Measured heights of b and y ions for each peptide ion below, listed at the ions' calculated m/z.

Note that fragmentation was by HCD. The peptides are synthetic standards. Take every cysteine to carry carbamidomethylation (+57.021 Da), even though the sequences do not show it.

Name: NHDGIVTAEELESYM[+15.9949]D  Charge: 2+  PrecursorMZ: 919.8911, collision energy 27
- pk 252.109 9 [b2]
- pk 281.080 100 [y2]
- pk 367.136 4 [b3]
- pk 424.158 6 [b4]
- pk 444.144 30 [y3]
- pk 531.176 20 [y4]
- pk 533.744 6 [b10^2]
- pk 537.242 21 [b5]
- pk 590.286 6 [b11^2]
- pk 636.310 27 [b6]
- pk 654.807 7 [b12^2]
- pk 660.218 9 [y5]
- pk 698.323 3 [b13^2]
- pk 737.358 11 [b7]
- pk 773.302 8 [y6]
- pk 808.395 9 [b8]
- pk 902.345 3 [y7]
- pk 937.437 16 [b9]
- pk 1031.387 2 [y8]
- pk 1066.480 23 [b10]
- pk 1179.564 19 [b11]
- pk 1308.607 22 [b12]
- pk 1395.639 8 [b13]
- pk 1558.702 3 [b14]

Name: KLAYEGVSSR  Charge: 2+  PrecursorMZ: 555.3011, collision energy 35
- pk 175.119 6 [y1]
- pk 242.186 9 [b2]
- pk 262.151 2 [y2]
- pk 313.223 6 [b3]
- pk 349.183 5 [y3]
- pk 448.251 1 [y4]
- pk 476.287 2 [b4]
- pk 505.273 31 [y5]
- pk 605.329 2 [b5]
- pk 634.315 24 [y6]
- pk 797.379 35 [y7]
- pk 868.416 100 [y8]
- pk 981.500 43 [y9]

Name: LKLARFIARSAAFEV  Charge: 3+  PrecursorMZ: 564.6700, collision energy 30
- pk 118.086 25 [y1]
- pk 242.186 3 [b2]
- pk 247.129 2 [y2]
- pk 394.197 1 [y3]
- pk 614.388 2 [b11^2]
- pk 649.906 35 [b12^2]
- pk 669.370 5 [y12^2]
- pk 723.441 78 [b13^2]
- pk 725.912 46 [y13^2]
- pk 787.962 100 [b14^2]
- pk 789.959 10 [y14^2]

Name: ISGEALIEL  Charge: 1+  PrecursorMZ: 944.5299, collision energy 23
- pk 261.145 2 [y2]
- pk 374.229 3 [y3]
- pk 387.187 3 [b4]
- pk 458.225 33 [b5]
- pk 487.313 5 [y4]
- pk 558.350 5 [y5]
- pk 571.309 100 [b6]
- pk 684.393 83 [b7]
- pk 744.414 4 [y7]
- pk 813.435 54 [b8]
- pk 831.446 2 [y8]

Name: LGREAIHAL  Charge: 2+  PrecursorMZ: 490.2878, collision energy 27
- pk 132.102 3 [y1]
- pk 203.139 9 [y2]
- pk 340.198 12 [y3]
- pk 389.222 100 [b7^2]
- pk 424.741 69 [b8^2]
- pk 433.746 21 [y8^2]
- pk 527.294 4 [b5]
- pk 640.378 46 [b6]
- pk 777.437 14 [b7]

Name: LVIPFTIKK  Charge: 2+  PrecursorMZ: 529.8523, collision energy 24
- pk 147.113 2 [y1]
- pk 213.160 62 [b2]
- pk 275.208 1 [y2]
- pk 326.244 19 [b3]
- pk 367.234 8 [y6^2]
- pk 423.776 40 [y7^2]
- pk 473.310 3 [y8^2]
- pk 636.408 2 [y5]
- pk 733.461 100 [y6]
- pk 846.545 39 [y7]
- pk 945.613 2 [y8]

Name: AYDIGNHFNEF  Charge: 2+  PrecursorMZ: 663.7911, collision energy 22
- pk 166.086 70 [y1]
- pk 235.108 52 [b2]
- pk 295.129 11 [y2]
- pk 350.135 93 [b3]
- pk 463.219 13 [b4]
- pk 516.730 8 [b9^2]
- pk 520.240 4 [b5]
- pk 546.741 5 [y9^2]
- pk 581.252 48 [b10^2]
- pk 628.273 13 [y10^2]
- pk 771.342 8 [b7]
- pk 807.342 8 [y6]
- pk 864.363 82 [y7]
- pk 918.410 18 [b8]
- pk 977.448 43 [y8]
- pk 1032.453 42 [b9]
- pk 1092.474 100 [y9]
- pk 1161.496 40 [b10]
- pk 1255.538 5 [y10]

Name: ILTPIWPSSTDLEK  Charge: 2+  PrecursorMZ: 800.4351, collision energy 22
- pk 227.175 15 [b2]
- pk 328.223 22 [b3]
- pk 531.759 3 [y9^2]
- pk 538.360 6 [b5]
- pk 636.827 100 [y11^2]
- pk 687.351 63 [y12^2]
- pk 724.439 15 [b6]
- pk 876.431 36 [y8]
- pk 1062.510 17 [y9]
- pk 1175.594 3 [y10]
- pk 1272.647 36 [y11]
- pk 1373.695 7 [y12]

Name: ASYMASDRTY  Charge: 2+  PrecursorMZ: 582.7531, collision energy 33
- pk 159.076 7 [b2]
- pk 182.081 10 [y1]
- pk 283.129 2 [y2]
- pk 322.140 13 [b3]
- pk 439.230 13 [y3]
- pk 453.180 2 [b4]
- pk 554.257 7 [y4]
- pk 641.289 47 [y5]
- pk 712.326 100 [y6]
- pk 843.367 61 [y7]
- pk 882.377 2 [b8]
- pk 983.425 1 [b9]
- pk 1006.430 14 [y8]
- pk 1093.462 4 [y9]

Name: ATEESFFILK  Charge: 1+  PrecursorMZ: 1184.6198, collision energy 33
- pk 147.113 25 [y1]
- pk 173.092 13 [b2]
- pk 260.197 77 [y2]
- pk 302.135 17 [b3]
- pk 373.281 61 [y3]
- pk 431.177 67 [b4]
- pk 518.209 72 [b5]
- pk 520.349 100 [y4]
- pk 665.278 100 [b6]
- pk 667.418 39 [y5]
- pk 754.450 40 [y6]
- pk 812.346 88 [b7]
- pk 883.492 13 [y7]
- pk 925.430 23 [b8]